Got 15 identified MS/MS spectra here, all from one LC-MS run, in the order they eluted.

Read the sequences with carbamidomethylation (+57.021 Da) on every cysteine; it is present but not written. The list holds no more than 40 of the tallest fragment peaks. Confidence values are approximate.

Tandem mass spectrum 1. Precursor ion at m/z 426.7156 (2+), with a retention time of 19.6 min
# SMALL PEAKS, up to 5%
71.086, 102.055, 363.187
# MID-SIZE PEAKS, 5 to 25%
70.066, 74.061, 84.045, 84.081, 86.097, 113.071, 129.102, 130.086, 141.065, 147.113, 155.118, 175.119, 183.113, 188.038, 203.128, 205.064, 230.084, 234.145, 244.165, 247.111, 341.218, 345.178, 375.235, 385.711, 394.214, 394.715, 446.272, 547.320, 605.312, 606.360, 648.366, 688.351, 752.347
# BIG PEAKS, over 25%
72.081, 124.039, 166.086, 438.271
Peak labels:
- 175.119: y1 +R
- 375.235: y3 +LS
- 446.272: y4 +A
- 547.320: y5 +T
- 648.366: y6 +T
- 205.064: b2 +GM(+15.99)
- 141.065: b2-CH4SO
- 394.715: p-CH4SO²⁺
- 74.061: imm. T
- 86.097: imm. L/I
Best match: GM(+15.99)TTALSR - highly likely, 90%

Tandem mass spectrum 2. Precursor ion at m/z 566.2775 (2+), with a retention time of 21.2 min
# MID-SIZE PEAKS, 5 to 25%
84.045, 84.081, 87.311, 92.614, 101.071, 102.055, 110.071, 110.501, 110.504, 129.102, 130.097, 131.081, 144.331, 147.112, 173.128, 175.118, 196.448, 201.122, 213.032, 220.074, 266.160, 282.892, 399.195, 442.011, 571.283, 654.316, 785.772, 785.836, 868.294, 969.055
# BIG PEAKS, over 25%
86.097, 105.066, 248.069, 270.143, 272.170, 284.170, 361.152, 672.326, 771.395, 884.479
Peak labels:
- 147.112: y1 +K
- 284.170: y2 +H
- 399.195: y3 +D
- 571.283: y5 +TA
- 672.326: y6 +T
- 771.395: y7 +V
- 884.479: y8 +I
- 248.069: b2 +SC
- 361.152: b3 +I
- 129.102: y1-H2O
- 266.160: y2-H2O
- 654.316: y6-H2O
- 220.074: a2
- 173.128: int VT-CO
- 201.122: int VT
- 84.081: imm. K-NH3
- 86.097: imm. L/I
- 110.071: imm. H
Best match: SCIVTTADHK - almost certain, 99%

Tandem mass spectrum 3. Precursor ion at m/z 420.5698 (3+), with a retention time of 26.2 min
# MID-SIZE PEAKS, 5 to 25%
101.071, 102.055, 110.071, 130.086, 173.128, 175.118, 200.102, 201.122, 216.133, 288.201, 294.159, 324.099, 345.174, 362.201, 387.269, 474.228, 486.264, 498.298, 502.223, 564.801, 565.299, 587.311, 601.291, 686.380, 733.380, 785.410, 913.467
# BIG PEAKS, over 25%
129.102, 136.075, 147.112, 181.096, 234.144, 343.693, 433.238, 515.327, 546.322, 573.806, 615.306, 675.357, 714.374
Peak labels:
- 147.112: y1 +K
- 234.144: y2 +S
- 362.201: y3 +Q
- 433.238: y4 +A
- 546.322: y5 +I
- 573.806: y10²⁺
- 201.122: b2 +LS
- 486.264: b4 +RE
- 615.306: b5 +E
- 714.374: b6 +V
- 129.102: y1-H2O
- 130.086: y1-NH3
- 216.133: y2-H2O
- 345.174: y3-NH3
- 564.801: y10-H2O²⁺
- 173.128: a2
- 587.311: a5
- 686.380: a6
- 200.102: int AQ
- 502.223: int SREE
- 101.071: imm. Q
- 102.055: imm. E
- 565.299: y10-H2O²⁺ isotope
Best match: LSREEVIAQSK - almost certain, 99%

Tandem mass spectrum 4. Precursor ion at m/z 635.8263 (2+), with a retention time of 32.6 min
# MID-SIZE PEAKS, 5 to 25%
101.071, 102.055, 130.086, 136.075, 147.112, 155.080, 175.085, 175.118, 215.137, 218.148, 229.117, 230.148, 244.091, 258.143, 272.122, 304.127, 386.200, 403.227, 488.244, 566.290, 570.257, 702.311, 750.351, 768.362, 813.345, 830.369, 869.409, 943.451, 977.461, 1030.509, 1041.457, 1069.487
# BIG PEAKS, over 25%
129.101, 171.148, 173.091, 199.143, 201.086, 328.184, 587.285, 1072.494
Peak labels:
- 175.118: y1 +R
- 587.285: y5
- 702.311: y6 +D
- 830.369: y7 +Q
- 943.451: y8 +L
- 1072.494: y9 +E
- 199.143: b2 +VV
- 328.184: b3 +E
- 570.257: y5-NH3
- 813.345: y7-NH3
- 171.148: a2
- 229.117: int VE
- 244.091: int QD
- 101.071: imm. Q
- 102.055: imm. E
Best match: VVELQDPNSNR - highly likely, 90%

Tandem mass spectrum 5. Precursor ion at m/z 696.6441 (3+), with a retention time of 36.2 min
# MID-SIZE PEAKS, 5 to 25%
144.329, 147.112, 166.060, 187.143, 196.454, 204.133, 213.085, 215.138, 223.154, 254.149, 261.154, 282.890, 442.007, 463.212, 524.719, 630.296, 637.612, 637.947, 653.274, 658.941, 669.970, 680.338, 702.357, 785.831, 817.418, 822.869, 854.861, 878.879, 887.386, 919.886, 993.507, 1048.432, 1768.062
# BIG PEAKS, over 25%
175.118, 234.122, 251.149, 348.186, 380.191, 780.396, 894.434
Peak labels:
- 147.112: y1 +K
- 204.133: y2 +G
- 348.186: y4 +GS
- 463.212: y5 +D
- 1048.432: y10
- 524.719: y10²⁺
- 854.861: y17²⁺
- 658.941: y19³⁺ +HE
- 251.149: b2 +LH
- 380.191: b3 +E
- 822.869: y17-CH4SO²⁺
- 223.154: a2
Best match: LHETAAM(+15.99)AAQHSM(+15.99)VDDGSGK - highly likely, 90%

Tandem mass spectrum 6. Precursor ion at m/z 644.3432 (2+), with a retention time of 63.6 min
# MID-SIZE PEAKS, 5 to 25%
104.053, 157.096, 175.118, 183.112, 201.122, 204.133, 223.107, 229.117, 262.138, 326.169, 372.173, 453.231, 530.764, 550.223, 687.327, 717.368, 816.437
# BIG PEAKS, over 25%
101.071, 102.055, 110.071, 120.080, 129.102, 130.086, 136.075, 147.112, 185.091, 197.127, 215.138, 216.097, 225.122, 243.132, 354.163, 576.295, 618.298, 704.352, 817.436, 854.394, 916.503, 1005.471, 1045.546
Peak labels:
- 147.112: y1 +K
- 262.138: y2 +D
- 576.295: y5 +SQV
- 704.352: y6 +Q
- 817.436: y7 +L
- 916.503: y8 +V
- 1045.546: y9 +E
- 243.132: b2 +EL
- 372.173: b3 +E
- 129.102: y1-H2O
- 130.086: y1-NH3
- 687.327: y6-NH3
- 225.122: b2-H2O
- 354.163: b3-H2O
- 453.231: b4-H2O
- 102.055: a1
- 215.138: a2
- 201.122: int EV-CO
- 216.097: int QS
- 229.117: int EV
- 101.071: imm. Q
Best match: ELEVLQSQVDK - almost certain, 99%

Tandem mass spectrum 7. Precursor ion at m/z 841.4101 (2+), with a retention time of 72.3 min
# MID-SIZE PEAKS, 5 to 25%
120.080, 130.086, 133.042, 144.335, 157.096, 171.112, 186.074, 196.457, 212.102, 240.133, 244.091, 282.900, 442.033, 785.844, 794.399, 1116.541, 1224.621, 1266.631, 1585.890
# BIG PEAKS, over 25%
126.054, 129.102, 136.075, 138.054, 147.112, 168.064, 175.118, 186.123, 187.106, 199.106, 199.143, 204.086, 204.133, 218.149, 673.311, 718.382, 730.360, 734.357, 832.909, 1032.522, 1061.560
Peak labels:
- 147.112: y1 +K
- 218.149: y2 +A
- 1061.560: y9
- 1224.621: y10 +Y
- 734.357: y13²⁺ +DGA
- 129.102: y1-H2O
- 130.086: y1-NH3
- 187.106: a2
- 244.091: int DGA
- 136.075: imm. Y
Best match: DVDGAYMNKVELEAK - highly likely, 90%

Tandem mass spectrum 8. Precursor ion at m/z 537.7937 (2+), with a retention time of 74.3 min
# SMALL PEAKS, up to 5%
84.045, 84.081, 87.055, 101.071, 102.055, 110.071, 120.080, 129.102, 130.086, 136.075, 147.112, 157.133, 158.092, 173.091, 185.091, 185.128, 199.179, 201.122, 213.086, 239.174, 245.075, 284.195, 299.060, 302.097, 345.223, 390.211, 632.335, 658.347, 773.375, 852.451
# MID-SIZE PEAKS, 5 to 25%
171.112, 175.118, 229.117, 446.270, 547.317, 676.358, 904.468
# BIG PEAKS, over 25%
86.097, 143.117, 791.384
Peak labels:
- 175.118: y1 +R
- 345.223: y3 +GL
- 446.270: y4 +T
- 547.317: y5 +T
- 676.358: y6 +E
- 791.384: y7 +D
- 904.468: y8 +I
- 171.112: b2 +GL
- 284.195: b3 +I
- 158.092: y1-NH3
- 658.347: y6-H2O
- 773.375: y7-H2O
- 143.117: a2
- 201.122: int ID-CO
- 229.117: int ID
- 245.075: int DE
- 84.045: imm. E-H2O
- 86.097: imm. L/I
- 102.055: imm. E
Best match: GLIDETTGLR - almost certain, 99%

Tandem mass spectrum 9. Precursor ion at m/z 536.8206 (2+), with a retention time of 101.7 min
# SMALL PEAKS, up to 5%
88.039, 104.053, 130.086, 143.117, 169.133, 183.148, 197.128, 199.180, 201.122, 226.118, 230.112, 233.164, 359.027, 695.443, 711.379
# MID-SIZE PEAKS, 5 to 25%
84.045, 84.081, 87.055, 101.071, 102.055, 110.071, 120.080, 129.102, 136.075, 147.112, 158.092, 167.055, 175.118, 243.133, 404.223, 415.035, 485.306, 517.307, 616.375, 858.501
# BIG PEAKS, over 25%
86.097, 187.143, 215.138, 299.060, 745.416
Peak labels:
- 175.118: y1 +R
- 404.223: y3 +TQ
- 517.307: y4 +L
- 616.375: y5 +V
- 745.416: y6 +E
- 858.501: y7 +I
- 215.138: b2 +TL
- 158.092: y1-NH3
- 197.128: b2-H2O
- 187.143: a2
- 230.112: int TQ
- 243.133: int IE
- 84.045: imm. E-H2O
- 86.097: imm. L/I
- 101.071: imm. Q
- 102.055: imm. E
Best match: TLIEVLTQR - almost certain, 99%

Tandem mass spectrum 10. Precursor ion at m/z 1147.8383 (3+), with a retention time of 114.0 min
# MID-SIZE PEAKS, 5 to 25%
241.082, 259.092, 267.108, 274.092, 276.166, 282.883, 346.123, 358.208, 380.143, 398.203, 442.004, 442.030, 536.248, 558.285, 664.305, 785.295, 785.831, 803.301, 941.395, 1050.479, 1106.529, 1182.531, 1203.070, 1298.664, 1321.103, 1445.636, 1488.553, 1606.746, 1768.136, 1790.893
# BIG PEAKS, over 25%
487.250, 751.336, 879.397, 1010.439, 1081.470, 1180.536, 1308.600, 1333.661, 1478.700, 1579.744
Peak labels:
- 276.166: y2 +TR
- 536.248: y4 +ME
- 664.305: y5 +Q
- 751.336: y6 +S
- 879.397: y7 +Q
- 1010.439: y8 +M
- 1081.470: y9 +A
- 1180.536: y10 +V
- 1308.600: y11 +Q
- 1478.700: y13 +GL
- 1579.744: y14 +T
- 803.301: b7
- 785.295: b7-H2O
- 1488.553: b13-NH3
- 241.082: int EE-H2O
- 259.092: int EE
Best match: EAEEEQSPMQMQSQTQTGLQVAMQSQMETR - highly likely, 90%

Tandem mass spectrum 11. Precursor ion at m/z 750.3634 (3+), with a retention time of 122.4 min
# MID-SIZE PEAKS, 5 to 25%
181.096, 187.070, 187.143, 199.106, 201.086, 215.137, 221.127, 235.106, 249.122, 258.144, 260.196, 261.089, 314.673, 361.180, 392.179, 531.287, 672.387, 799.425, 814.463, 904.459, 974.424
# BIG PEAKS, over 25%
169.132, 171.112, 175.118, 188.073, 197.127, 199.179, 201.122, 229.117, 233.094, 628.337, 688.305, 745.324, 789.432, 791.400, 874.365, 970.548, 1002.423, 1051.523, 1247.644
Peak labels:
- 260.196: y2 +LK
- 789.432: y7
- 904.459: y8 +D
- 1051.523: y9 +F
- 1247.644: y11 +PV
- 688.305: b6
- 745.324: b7 +G
- 874.365: b8 +E
- 1002.423: b9 +Q
- 974.424: a9
Best match: MRAEAEGEQPVFDSLEAELK - highly likely, 90%

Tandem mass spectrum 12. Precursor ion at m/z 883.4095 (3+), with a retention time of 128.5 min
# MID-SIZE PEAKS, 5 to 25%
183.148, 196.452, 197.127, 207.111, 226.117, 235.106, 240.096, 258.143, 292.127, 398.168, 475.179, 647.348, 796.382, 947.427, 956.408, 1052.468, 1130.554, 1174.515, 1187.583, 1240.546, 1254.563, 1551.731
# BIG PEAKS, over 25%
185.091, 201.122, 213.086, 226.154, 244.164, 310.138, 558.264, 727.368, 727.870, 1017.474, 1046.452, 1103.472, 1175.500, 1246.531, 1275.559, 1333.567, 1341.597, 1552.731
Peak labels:
- 244.164: y2 +PK
- 1046.452: y9
- 1175.500: y10 +E
- 1246.531: y11 +A
- 1333.567: y12 +S
- 558.264: b5
- 1017.474: b9
- 1130.554: b10 +L
- 1187.583: b11 +G
- 226.154: y2-H2O
Best match: ATFHTPFSQLGQSAEGCSSYTFPK - highly likely, 90%

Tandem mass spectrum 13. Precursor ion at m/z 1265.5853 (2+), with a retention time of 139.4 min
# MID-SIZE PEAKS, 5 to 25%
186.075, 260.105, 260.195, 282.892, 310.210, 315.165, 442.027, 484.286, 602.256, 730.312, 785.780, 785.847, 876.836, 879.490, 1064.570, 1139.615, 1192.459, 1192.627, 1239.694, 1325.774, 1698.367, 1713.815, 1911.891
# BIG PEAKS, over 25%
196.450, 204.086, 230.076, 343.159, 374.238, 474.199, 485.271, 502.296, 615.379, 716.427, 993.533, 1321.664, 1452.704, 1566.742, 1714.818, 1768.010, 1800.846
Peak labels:
- 260.195: y2 +LK
- 374.238: y3 +N
- 502.296: y4 +Q
- 615.379: y5 +I
- 716.427: y6 +T
- 879.490: y7 +Y
- 993.533: y8 +N
- 1064.570: y9 +A
- 1192.627: y10 +Q
- 1321.664: y11 +E
- 1452.704: y12 +M
- 1566.742: y13 +N
- 1713.815: y14 +F
- 1800.846: y15 +S
- 230.076: b2 +DN
- 343.159: b3 +L
- 474.199: b4 +M
- 602.256: b5 +Q
- 730.312: b6 +Q
- 484.286: y4-H2O
- 485.271: y4-NH3
- 1911.891: y16-NH3
- 1192.459: b10-NH3
- 315.165: a3
- 260.105: int MQ
- 1714.818: y14 isotope
Best match: DNLMQQSFNMEQANYTIQNLK - almost certain, 99%

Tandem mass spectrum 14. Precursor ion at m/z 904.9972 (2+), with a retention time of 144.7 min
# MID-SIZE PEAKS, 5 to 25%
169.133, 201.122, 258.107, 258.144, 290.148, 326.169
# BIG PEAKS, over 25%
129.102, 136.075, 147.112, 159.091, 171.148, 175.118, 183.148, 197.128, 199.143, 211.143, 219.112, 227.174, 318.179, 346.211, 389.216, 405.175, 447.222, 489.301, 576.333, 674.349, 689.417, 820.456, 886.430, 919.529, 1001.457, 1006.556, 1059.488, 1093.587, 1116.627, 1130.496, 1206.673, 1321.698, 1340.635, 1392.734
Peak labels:
- 147.112: y1 +K
- 489.301: y4 +TLQ
- 576.333: y5 +S
- 689.417: y6 +I
- 820.456: y7 +M
- 919.529: y8 +V
- 1006.556: y9 +S
- 1093.587: y10 +S
- 1206.673: y11 +L
- 1321.698: y12 +D
- 1392.734: y13 +A
- 199.143: b2 +VV
- 346.211: b3 +F
- 129.102: y1-H2O
- 258.144: y2-NH3
- 171.148: a2
- 201.122: int LS
- 219.112: int FA
- 258.107: int AAD
- 290.148: int FAA
- 318.179: int VFA
- 389.216: int VFAA
- 405.175: int FAAD
Best match: VVFAADLSSVMISTLQK - almost certain, 99%

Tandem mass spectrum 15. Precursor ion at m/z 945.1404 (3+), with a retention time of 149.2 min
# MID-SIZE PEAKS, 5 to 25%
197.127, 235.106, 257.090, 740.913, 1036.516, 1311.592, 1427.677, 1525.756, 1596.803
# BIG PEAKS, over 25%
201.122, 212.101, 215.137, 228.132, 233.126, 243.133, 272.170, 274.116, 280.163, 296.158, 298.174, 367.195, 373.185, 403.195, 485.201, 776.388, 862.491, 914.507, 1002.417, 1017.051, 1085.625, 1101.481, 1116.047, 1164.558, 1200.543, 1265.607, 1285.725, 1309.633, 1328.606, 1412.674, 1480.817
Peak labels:
- 776.388: y6
- 1164.558: y9 +PYQ
- 1265.607: y10 +T
- 1412.674: y11 +F
- 1525.756: y12 +L
- 1596.803: y13 +A
- 1036.516: y18²⁺
- 274.116: b2 +WS
Best match: WSLDPYSLGAFALFTPYQHLEYSK - highly likely, 90%

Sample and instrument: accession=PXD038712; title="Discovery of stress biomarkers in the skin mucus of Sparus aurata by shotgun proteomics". The sample derives from Sparus aurata. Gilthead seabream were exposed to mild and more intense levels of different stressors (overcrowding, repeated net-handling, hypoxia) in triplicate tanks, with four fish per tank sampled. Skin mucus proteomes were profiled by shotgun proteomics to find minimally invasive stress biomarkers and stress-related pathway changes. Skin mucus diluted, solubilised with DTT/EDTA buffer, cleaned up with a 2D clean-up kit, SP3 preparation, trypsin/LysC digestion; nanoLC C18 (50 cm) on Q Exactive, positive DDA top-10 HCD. Sample details: material: skin mucus; treatment: hypoxia. Digestion: trypsin. Instrument for these spectra: Q Exactive.